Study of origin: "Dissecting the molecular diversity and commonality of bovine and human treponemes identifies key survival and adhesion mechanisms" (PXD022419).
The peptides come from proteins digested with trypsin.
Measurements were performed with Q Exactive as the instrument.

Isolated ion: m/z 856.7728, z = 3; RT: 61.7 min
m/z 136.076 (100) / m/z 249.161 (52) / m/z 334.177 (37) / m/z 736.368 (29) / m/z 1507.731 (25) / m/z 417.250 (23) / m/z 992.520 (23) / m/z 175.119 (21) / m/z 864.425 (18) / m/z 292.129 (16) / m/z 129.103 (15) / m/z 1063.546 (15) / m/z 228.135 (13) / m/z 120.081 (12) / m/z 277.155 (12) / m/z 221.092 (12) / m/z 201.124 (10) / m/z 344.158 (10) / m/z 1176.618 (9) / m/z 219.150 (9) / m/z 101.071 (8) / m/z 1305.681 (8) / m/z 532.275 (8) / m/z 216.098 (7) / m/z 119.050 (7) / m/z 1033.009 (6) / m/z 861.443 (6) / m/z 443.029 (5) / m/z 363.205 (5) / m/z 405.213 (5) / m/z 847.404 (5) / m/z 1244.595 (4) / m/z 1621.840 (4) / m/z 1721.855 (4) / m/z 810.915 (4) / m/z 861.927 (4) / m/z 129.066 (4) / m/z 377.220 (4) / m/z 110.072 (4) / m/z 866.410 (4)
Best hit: LYGAVTNQTLSDELAKQGFDIER (0.99)
Modifications: none | Precursor error: +3.8 ppm | Backbone bonds with an ion: 15 of 22 | From protein: Large ribosomal subunit protein bL9 (rplI, A0A0B7GV99) | Observed mass: 2567.297 Da
Interpreted peaks:
- immonium Q, 101.071
- immonium F, 120.081
- internal GA, 129.066
- immonium Y, 136.076
- y1, 175.119
- internal VT, 201.124
- internal TN, 216.098
- internal YG, 221.092
- internal GAV, 228.135
- a2, 249.161
- b2, 277.155
- internal YGA, 292.129
- b3, 334.177
- internal TNQ, 344.158
- a4, 377.220
- b4, 405.213
- y3, 417.250
- y4, 532.275
- y6, 736.368
- y14^2+, 810.915
- y7-NH3, 847.404
- y15^2+, 861.443
- y7, 864.425
- y8, 992.520
- y18^2+, 1033.009
- y9, 1063.546
- y11, 1305.681
- y13, 1507.731
- y15, 1721.855